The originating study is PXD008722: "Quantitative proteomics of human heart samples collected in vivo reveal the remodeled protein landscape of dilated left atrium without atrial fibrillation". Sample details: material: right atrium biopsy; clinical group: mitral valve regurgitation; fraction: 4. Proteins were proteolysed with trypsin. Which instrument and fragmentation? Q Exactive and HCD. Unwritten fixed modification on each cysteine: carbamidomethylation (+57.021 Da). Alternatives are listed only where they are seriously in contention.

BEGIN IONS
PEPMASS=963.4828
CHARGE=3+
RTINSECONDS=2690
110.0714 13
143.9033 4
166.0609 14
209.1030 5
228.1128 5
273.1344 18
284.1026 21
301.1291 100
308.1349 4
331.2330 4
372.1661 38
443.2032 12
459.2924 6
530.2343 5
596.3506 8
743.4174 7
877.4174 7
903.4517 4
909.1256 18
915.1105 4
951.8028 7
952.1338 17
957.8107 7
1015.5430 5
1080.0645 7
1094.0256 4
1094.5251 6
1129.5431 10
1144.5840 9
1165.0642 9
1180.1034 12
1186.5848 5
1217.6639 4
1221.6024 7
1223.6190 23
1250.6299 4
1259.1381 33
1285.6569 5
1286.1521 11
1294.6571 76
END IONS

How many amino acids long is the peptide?
25 amino acid residues.

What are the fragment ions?
331.2330 is y3, 459.2924 is y4, 596.3506 is y5, 743.4174 is y6, 1217.6639 is y10, 1015.5430 is y17 2+, 1080.0645 is y18 2+, 1144.5840 is y19 2+, 1180.1034 is y20 2+, 1223.6190 is y21 2+, 1259.1381 is y22 2+, 1294.6571 is y23 2+, 909.1256 is y24 3+, 301.1291 is b2, 372.1661 is b3, 443.2032 is b4, 530.2343 is b5, 1250.6299 is y22-NH3 2+, 1285.6569 is y23-H2O 2+, 1286.1521 is y23-NH3 2+, 273.1344 is a2, 957.8107 is prec-NH3 3+, 209.1030 is HA internal, 110.0714 is immonium H

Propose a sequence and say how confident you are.
YHAASAEEQATIERNPYTIFHQALK, 99%